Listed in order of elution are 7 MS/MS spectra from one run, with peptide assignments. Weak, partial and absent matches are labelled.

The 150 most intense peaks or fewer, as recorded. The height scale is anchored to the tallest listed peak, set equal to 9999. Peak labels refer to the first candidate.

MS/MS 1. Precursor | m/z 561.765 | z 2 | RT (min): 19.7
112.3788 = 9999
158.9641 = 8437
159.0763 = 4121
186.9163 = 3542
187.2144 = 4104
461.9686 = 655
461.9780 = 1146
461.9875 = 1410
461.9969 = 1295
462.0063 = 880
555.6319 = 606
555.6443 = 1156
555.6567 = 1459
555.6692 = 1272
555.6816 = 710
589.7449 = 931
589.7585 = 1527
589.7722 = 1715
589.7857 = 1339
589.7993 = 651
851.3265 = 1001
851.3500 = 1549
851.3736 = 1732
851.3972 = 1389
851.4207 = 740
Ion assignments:
* 159.0763 = b2+
* 851.3736 = y7+
Ranked matches:
  SALENTNAM(+15.99)R [weak, 60%]
Observed mass: 1121.515 Da

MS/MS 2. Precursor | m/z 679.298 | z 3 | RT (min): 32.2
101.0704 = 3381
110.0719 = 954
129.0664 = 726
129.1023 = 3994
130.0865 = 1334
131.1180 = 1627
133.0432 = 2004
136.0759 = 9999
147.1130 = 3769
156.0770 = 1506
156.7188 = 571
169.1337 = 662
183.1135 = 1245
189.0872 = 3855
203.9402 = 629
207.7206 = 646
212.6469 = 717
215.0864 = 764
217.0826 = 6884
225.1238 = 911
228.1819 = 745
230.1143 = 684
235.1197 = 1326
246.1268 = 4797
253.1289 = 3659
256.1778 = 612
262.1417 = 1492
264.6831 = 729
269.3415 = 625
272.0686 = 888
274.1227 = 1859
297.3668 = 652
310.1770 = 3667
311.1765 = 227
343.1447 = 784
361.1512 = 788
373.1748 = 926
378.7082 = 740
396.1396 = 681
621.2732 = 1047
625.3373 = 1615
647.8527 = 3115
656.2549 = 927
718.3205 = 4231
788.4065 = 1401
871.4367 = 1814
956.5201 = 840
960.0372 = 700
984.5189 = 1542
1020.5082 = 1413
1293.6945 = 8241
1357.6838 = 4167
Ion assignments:
* 718.3205 = y6+
* 129.1023 = y1-H2O+
* 147.1130 = y1+
* 101.0704 = Imm-Q
* 262.1417 = y2+
* 130.0865 = y1-NH3+
* 621.2732 = y5+
* 373.1748 = y3-H2O+
* 361.1512 = b3+
* 343.1447 = b3-H2O+
* 215.0864 = b2-H2O+
Ranked matches:
  MTQVDDSGNLQEPTEEDK [strong, 90%]
Intensity explained: 22% | Bonds covered: 5 of 17 | Observed mass: 2034.872 Da

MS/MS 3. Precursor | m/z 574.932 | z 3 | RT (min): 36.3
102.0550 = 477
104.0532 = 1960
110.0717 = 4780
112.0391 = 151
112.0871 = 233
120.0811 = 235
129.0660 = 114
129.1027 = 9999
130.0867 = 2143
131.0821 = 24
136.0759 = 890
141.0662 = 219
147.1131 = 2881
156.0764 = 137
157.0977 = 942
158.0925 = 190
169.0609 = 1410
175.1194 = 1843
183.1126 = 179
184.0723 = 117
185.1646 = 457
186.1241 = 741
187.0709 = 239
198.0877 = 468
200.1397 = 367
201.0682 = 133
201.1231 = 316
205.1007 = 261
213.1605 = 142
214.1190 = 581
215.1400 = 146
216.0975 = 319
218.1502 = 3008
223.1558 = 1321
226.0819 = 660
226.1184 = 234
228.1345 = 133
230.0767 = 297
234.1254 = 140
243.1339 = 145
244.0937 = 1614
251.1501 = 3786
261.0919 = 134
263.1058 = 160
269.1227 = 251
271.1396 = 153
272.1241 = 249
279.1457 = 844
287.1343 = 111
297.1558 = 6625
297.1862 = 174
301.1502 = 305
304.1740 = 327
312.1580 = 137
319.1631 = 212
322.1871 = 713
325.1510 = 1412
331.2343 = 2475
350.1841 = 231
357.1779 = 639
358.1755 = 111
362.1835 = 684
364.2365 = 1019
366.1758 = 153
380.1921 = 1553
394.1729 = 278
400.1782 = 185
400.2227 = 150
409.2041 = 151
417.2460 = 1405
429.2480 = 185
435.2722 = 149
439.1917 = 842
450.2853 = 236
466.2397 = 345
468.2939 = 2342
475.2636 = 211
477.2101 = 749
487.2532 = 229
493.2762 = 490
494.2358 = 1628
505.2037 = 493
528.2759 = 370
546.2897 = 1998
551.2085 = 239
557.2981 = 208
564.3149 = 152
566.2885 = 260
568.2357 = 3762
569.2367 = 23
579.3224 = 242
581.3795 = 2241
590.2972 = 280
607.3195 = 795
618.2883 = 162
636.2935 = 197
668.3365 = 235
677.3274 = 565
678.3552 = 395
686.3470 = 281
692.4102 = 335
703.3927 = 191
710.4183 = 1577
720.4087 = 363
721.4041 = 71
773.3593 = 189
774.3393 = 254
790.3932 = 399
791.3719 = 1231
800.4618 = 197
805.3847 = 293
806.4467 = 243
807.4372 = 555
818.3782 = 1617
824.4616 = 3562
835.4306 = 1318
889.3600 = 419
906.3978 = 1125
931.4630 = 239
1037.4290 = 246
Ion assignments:
* 546.2897 = y4+
* 104.0532 = Imm-M
* 175.1194 = y1+
* 417.2460 = y3+
* 791.3719 = y6+
* 906.3978 = y7+
* 186.1241 = b2+
* 677.3274 = y5+
* 102.0550 = Imm-E
* 528.2759 = y4-H2O+
* 301.1502 = b3+
* 686.3470 = b8+
* 774.3393 = y6-NH3+
* 1037.4290 = y8+
* 668.3365 = b8-H2O+
* 112.0871 = Imm-R-NH3
* 158.0925 = y1-NH3+
* 773.3593 = y6-H2O+
* 400.2227 = y3-NH3+
* 287.1343 = y2-NH3+
* 358.1755 = b4+
Ranked matches:
  GKDGVGATMDNMELER [strong, 90%]
Intensity explained: 14% | Bonds covered: 10 of 15 | Observed mass: 1721.774 Da

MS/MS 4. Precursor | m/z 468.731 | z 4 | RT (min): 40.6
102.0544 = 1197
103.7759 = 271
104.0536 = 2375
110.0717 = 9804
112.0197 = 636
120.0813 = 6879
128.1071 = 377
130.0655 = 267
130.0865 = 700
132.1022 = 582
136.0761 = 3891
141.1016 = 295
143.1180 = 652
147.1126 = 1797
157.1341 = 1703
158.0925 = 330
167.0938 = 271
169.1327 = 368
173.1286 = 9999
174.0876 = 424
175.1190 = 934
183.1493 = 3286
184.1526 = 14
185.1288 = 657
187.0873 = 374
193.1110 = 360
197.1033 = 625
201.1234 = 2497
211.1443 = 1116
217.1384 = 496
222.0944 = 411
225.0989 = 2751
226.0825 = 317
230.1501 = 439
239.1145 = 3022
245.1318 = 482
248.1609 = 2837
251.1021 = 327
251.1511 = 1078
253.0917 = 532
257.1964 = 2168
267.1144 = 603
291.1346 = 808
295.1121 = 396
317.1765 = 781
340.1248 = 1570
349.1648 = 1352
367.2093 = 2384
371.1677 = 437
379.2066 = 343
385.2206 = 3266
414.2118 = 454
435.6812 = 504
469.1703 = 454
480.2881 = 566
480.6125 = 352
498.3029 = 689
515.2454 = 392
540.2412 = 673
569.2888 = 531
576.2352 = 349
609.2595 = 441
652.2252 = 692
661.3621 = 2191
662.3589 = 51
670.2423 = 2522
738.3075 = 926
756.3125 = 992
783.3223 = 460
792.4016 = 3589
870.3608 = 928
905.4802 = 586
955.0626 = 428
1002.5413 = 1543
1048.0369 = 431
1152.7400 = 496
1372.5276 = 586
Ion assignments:
* 173.1286 = a2+
* 110.0717 = Imm-H
* 136.0761 = Imm-Y
* 792.4016 = y6+
* 183.1493 = int(PL-CO)
* 385.2206 = y3+
* 239.1145 = int(HT)
* 248.1609 = y2+
* 225.0989 = int(SH)
* 201.1234 = b2+
* 367.2093 = y3-H2O+
* 104.0536 = Imm-M
* 661.3621 = y5+
* 147.1126 = y1+
* 340.1248 = int(SHD)
* 1002.5413 = y8+
* 102.0544 = Imm-E
* 211.1443 = int(PL)
* 251.1511 = int(IH)
* 756.3125 = b7+
* 870.3608 = b8+
* 738.3075 = b7-H2O+
* 130.0865 = y1-NH3+
* 498.3029 = y4+
* 540.2412 = b5+
* 197.1033 = int(SH-CO)
* 267.1144 = int(MY-CO)
* 905.4802 = y7+
* 480.2881 = y4-H2O+
* 253.0917 = int(HD)
* 435.6812 = b8++
* 217.1384 = int(LM-CO)
* 245.1318 = int(LM)
* 469.1703 = int(HDSE)
* 414.2118 = int(YIH)
* 609.2595 = b6-H2O+
* 230.1501 = y2-H2O+
* 295.1121 = int(MY)
* 193.1110 = y3++
* 184.1526 = int(PL-CO) 13C
Ranked matches:
  SLSHDSENPLMYIHTK [very strong, 99%]
Intensity explained: 71% | Bonds covered: 11 of 15 | Observed mass: 1870.895 Da

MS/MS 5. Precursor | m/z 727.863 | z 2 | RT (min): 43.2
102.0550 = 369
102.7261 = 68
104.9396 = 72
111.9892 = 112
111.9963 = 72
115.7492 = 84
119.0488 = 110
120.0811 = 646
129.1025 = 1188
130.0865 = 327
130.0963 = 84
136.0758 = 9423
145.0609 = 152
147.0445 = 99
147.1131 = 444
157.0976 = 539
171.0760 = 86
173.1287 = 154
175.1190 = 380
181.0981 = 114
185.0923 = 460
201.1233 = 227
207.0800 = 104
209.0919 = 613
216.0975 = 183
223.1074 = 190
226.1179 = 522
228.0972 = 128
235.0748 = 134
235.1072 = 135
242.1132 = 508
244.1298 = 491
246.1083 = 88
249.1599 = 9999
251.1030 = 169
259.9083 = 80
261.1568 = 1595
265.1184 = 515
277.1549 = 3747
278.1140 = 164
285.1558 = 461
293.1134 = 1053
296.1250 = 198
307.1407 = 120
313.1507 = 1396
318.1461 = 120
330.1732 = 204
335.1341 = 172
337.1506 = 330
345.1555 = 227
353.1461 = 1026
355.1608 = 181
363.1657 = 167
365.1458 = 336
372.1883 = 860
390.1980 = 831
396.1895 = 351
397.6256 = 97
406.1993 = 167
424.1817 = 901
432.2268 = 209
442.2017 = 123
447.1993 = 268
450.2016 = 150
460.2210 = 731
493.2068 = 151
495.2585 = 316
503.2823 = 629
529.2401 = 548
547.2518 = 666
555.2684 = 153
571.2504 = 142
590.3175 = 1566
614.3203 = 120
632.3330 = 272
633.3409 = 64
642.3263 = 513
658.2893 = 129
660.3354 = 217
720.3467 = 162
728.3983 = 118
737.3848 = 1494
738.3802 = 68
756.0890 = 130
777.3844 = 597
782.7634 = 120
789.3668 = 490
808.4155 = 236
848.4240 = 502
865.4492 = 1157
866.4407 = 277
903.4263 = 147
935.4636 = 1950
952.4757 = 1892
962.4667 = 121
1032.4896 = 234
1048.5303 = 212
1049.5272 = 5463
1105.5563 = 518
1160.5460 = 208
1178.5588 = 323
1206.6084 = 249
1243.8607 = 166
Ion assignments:
* 249.1599 = a2+
* 136.0758 = Imm-Y
* 1049.5272 = y10+
* 277.1549 = b2+
* 952.4757 = y9+
* 261.1568 = y2+
* 590.3175 = y5+
* 737.3848 = y6+
* 313.1507 = int(PSGA)
* 129.1025 = y1-H2O+
* 865.4492 = y8+
* 293.1134 = int(YE)
* 372.1883 = y3-H2O+
* 390.1980 = y3+
* 460.2210 = int(PSGAF)
* 547.2518 = int(PSGAFS)
* 120.0811 = Imm-F
* 503.2823 = y4+
* 157.0976 = int(PS-CO)
* 265.1184 = int(YE-CO)
* 242.1132 = int(PSG)
* 848.4240 = y8-NH3+
* 244.1298 = y2-NH3+
* 185.0923 = int(PS)
* 147.1131 = y1+
* 102.0550 = Imm-E
* 130.0865 = y1-NH3+
* 1178.5588 = y11+
* 808.4155 = y7+
* 1032.4896 = y10-NH3+
* 201.1233 = int(SI)
* 1160.5460 = y11-H2O+
* 216.0975 = int(SGA)
* 406.1993 = b3+
* 363.1657 = int(SGAF)
* 720.3467 = y6-NH3+
* 173.1287 = int(SI-CO)
* 145.0609 = int(SG)
* 235.1072 = int(FS)
Ranked matches:
  IYEPSGAFSIENK [very strong, 99%]
Intensity explained: 75% | Bonds covered: 11 of 12 | Observed mass: 1453.711 Da

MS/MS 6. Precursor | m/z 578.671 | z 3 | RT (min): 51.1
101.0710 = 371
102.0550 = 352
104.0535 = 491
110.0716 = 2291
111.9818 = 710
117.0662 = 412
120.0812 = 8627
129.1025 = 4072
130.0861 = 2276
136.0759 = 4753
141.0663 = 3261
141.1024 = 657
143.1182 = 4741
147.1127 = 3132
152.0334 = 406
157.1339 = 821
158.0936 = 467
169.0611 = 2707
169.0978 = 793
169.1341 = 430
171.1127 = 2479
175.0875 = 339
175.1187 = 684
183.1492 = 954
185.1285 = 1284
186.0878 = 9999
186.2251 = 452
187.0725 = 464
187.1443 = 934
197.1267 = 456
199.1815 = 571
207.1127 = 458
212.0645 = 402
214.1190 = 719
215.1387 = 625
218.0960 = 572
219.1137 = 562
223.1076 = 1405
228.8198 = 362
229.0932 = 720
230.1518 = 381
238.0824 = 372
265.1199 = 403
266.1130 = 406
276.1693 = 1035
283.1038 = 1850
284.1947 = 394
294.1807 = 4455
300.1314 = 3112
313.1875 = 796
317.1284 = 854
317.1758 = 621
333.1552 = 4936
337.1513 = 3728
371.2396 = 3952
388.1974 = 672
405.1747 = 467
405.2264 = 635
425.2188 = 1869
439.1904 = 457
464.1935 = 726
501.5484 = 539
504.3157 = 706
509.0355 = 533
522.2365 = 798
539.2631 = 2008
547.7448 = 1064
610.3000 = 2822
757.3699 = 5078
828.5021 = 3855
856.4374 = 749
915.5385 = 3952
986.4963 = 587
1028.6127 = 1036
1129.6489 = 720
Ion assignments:
* 120.0812 = Imm-F
* 136.0759 = Imm-Y
* 143.1182 = a2+
* 294.1807 = y2+
* 129.1025 = y1-H2O+
* 915.5385 = y8+
* 828.5021 = y7+
* 147.1127 = y1+
* 171.1127 = b2+
* 130.0861 = y1-NH3+
* 1028.6127 = y9+
* 276.1693 = y2-H2O+
* 1129.6489 = y10+
* 504.3157 = y4+
* 284.1947 = b3+
Ranked matches:
  AVIASYTLSPARPLFK [very strong, 99%]
Intensity explained: 38% | Bonds covered: 9 of 15 | Observed mass: 1732.991 Da

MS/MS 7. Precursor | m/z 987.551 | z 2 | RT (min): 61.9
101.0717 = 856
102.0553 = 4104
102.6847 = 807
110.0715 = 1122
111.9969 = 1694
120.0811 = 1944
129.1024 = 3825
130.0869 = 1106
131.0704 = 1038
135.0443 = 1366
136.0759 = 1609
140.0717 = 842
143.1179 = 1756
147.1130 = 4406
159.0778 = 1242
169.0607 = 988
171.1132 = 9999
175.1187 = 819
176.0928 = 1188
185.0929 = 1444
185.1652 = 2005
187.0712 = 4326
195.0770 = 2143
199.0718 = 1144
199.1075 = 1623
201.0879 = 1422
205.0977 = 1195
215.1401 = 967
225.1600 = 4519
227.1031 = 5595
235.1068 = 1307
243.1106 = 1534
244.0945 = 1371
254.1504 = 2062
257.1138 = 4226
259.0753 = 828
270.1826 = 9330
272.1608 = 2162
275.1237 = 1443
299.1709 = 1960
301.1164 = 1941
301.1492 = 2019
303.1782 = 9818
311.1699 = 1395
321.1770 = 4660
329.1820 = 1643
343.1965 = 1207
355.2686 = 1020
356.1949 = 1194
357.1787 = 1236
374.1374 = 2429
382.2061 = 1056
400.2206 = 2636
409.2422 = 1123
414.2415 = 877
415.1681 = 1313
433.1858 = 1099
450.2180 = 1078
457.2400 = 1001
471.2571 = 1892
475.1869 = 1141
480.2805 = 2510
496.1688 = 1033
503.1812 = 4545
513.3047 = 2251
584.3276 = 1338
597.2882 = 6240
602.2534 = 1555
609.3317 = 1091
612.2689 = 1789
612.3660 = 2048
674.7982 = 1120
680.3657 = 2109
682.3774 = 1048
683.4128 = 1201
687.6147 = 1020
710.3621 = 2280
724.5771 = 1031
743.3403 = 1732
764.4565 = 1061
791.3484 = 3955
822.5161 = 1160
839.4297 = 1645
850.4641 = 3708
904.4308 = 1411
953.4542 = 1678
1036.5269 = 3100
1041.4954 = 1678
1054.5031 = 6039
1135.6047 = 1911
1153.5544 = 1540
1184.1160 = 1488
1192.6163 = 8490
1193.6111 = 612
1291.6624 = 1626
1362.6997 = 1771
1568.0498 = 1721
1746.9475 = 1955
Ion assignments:
* 171.1132 = b2+
* 270.1826 = b3+
* 1192.6163 = y12+
* 147.1130 = y1+
* 102.0553 = Imm-E
* 129.1024 = y1-H2O+
* 850.4641 = y8+
* 1036.5269 = y10+
* 480.2805 = y4+
* 272.1608 = int(ITG)
* 680.3657 = y6+
* 254.1504 = int(ITG-H2O)
* 612.3660 = b7+
* 301.1492 = int(TGAA)
* 299.1709 = int(GAAV)
* 1135.6047 = y11+
* 1362.6997 = y14+
* 143.1179 = a2+
* 136.0759 = Imm-Y
* 244.0945 = int(GEG)
* 357.1787 = int(GEGI)
* 343.1965 = int(ITGA)
* 683.4128 = b8+
* 409.2422 = y3+
* 130.0869 = y1-NH3+
* 609.3317 = y5+
* 764.4565 = b9-H2O+
* 1193.6111 = y12+ 13C
Ranked matches:
  VAVITGAAVGVGEGIAEAYVK [very strong, 99%]
Intensity explained: 36% | Bonds covered: 13 of 20 | Observed mass: 1973.087 Da
Probable co-eluting peptide: FGLPEM(+15.99)EVTNEIFESSK, 2+, precursor 986.96. Ions: b2+ 205.0977, y3+ 321.1770, y4+ 450.2180, y5+ 597.2882, y8+ 953.4542, y9+ 1054.5031

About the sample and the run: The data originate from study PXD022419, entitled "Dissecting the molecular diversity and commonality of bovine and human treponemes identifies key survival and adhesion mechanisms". Digest: trypsin. Instrument | Q Exactive.